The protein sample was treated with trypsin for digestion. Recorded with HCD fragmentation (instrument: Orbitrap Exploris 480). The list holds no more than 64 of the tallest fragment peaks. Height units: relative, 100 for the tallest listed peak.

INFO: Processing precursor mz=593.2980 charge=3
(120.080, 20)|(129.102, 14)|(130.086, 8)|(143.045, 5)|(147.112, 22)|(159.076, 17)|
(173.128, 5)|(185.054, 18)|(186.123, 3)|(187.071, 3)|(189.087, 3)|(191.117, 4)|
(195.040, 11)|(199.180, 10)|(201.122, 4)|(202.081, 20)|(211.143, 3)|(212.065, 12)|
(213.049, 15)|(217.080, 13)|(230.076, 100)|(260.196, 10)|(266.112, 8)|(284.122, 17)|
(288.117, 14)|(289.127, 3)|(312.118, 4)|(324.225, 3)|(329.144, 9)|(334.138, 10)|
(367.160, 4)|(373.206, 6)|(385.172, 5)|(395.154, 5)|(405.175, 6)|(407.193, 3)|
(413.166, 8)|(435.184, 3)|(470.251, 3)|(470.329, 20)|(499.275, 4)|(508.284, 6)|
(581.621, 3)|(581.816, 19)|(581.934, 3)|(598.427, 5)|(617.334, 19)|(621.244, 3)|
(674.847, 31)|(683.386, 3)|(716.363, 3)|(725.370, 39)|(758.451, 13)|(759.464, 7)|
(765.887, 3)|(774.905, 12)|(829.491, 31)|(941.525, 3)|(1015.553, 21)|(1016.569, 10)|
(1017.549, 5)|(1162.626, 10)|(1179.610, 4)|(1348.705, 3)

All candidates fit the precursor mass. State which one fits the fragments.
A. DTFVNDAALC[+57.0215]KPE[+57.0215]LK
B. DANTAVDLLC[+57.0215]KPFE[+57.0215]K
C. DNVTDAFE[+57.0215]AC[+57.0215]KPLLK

The answer is C, DNVTDAFE[+57.0215]AC[+57.0215]KPLLK.

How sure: 0.90
Interpreted peaks:
  120.080 imm F
  129.102 y1-H2O
  130.086 y1-NH3
  147.112 y1
  159.076 int(DA-CO)
  173.128 int(VT-CO)
  187.071 int(DA)
  189.087 int(TD-CO)
  201.122 int(VT)
  202.081 a2
  211.143 int(PL)
  212.065 b2-H2O
  213.049 b2-NH3
  217.080 int(TD)
  230.076 b2
  260.196 y2
  288.117 int(TDA)
  312.118 b3-NH3
  324.225 int(PLL)
  329.144 b3
  334.138 int(FE[+57.0215])
  405.175 int(AFE[+57.0215])
  413.166 b4-NH3
  435.184 int(TDAF)
  470.329 y4
  499.275 y8-H2O^2
  508.284 y8^2
  581.816 y9^2
  598.427 y5
  617.334 y10^2
  674.847 y11^2
  716.363 y12-H2O^2
  725.370 y12^2
  758.451 y6
  774.905 y13^2
  829.491 y7
  1015.553 y8
  1162.626 y9